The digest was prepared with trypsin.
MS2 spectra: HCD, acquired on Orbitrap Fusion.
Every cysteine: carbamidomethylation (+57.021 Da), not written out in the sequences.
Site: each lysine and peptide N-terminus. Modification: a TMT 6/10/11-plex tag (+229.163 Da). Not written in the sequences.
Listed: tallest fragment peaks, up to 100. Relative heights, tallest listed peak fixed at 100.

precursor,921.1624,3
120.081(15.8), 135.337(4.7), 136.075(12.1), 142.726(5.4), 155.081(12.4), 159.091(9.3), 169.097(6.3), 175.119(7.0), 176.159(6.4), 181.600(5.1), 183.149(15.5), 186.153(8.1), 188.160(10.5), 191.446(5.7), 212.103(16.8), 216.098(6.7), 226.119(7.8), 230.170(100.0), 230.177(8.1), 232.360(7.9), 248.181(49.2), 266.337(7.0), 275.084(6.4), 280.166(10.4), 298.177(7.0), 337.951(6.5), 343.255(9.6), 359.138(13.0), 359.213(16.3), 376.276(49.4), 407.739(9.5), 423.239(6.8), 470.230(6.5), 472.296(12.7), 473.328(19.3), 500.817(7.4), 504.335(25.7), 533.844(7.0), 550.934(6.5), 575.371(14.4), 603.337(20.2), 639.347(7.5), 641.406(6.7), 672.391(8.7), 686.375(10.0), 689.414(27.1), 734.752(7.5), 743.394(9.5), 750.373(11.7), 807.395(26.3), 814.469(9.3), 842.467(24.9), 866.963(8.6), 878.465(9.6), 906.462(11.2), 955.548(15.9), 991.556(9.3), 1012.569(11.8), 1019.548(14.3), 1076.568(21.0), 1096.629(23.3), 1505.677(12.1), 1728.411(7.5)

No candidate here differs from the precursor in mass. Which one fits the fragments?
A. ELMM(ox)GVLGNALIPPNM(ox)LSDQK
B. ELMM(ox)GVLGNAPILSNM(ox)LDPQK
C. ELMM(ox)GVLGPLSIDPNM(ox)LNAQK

The peptide is ELMM(ox)GVLGPLSIDPNM(ox)LNAQK (C).

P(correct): 0.98
Annotated peaks:
230.170 cleaved tag
376.276 y1
689.414 y4
807.395 b5
504.335 y2
842.467 b6-64
1096.629 y8-64
1076.568 b8
603.337 b3
359.213 b1
955.548 b7-64
575.371 y3
1019.548 b7
359.138 int PNM(ox)
472.296 b2
1012.569 b8-64
750.373 b4
906.462 b6
280.166 int PLS-18
686.375 b4-64
878.465 a6
743.394 b5-64
991.556 a7
672.391 y4-17
298.177 int PLS